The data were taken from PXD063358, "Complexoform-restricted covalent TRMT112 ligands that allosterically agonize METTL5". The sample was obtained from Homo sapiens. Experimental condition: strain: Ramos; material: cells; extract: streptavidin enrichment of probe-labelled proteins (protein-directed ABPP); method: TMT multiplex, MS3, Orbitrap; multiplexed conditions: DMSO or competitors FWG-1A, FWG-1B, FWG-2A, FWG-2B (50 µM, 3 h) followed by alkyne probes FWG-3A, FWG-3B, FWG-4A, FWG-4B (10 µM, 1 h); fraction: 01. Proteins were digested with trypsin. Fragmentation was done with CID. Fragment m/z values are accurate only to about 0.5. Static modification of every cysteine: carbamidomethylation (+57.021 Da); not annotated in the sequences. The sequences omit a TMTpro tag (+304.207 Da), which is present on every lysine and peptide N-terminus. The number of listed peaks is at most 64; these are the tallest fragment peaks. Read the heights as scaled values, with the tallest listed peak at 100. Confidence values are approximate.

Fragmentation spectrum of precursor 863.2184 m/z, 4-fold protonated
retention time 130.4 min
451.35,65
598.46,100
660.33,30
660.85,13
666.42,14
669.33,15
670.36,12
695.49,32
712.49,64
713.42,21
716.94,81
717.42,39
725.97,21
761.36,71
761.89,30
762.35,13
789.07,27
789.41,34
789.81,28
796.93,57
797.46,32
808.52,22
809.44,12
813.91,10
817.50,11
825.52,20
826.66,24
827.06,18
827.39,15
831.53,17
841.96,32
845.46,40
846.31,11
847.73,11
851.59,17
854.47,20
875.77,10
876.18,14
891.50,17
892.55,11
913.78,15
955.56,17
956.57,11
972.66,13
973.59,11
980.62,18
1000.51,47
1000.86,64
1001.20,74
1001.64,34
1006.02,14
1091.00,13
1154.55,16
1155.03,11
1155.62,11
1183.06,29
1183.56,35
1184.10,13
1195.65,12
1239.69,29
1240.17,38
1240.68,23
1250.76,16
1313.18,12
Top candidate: TFIGPGGNM(+15.99)PGYLRPETAQGIFLNFK (fairly high)
Modified residues: oxidation on M9
Calculated monoisotopic mass: 3448.8463 Da
Precursor mass error: -0.5 ppm
Protein match: Glycine--tRNA ligase (GARS1, P41250)
Measured neutral mass: 3448.844 Da
Stretches of unproven order: T1-I3, G4-M9, P10-R14, P15-A18
Ions assigned: 451.35 y1, 598.46 y2, 712.49 y3, 825.52 y4, 972.66 y5, 666.42 b3, 1195.65 b9, 891.50 b14 2+, 1091.00 b18 2+, 1154.55 b19 2+, 1183.56 b20 2+, 1239.69 b21 2+, 1313.18 b22 2+, 808.52 y4-NH3, 955.56 y5-NH3, 713.42 y3 M+1, 809.44 y4-NH3 M+1, 956.57 y5-NH3 M+1